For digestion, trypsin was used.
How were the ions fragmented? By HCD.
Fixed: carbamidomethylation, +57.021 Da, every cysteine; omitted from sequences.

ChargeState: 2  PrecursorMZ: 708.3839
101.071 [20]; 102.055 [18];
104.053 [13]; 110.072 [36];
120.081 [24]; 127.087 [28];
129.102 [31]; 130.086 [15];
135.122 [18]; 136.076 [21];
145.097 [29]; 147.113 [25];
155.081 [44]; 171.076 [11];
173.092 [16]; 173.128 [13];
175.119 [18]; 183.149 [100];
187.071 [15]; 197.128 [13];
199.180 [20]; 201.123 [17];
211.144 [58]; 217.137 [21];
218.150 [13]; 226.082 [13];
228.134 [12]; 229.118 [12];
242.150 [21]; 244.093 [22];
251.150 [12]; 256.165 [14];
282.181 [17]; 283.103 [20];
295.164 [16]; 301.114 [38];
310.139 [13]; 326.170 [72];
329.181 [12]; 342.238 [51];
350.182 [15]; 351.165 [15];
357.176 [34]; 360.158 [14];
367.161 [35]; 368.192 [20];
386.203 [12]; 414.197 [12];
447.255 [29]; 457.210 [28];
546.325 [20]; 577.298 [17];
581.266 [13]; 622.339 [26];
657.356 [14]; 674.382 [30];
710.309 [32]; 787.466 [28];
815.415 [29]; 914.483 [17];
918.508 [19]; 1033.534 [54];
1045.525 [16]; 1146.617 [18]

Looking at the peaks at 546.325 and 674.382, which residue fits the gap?
Observed 128.057, residue mass 128.059, matched to glutamine (Q).

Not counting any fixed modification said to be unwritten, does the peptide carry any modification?
Nope.

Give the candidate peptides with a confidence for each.
TAPLDMIQVTQAK
P(correct): 0.99

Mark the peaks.
147.113 y1
218.150 y2
447.255 y4
546.325 y5
674.382 y6
787.466 y7
918.508 y8
1033.534 y9
1146.617 y10
622.339 y11^2
173.092 b2
129.102 y1-H2O
130.086 y1-NH3
201.123 y2-NH3
329.181 y3-NH3
657.356 y6-NH3
155.081 b2-H2O
145.097 a2
242.150 a3
282.181 int. APL
326.170 int. PLD
360.158 int. LDM
457.210 int. PLDM
101.071 Imm-Q
104.053 Imm-M

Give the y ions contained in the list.
y1, y2, y4, y5, y6, y7, y8, y9, y10 and y11.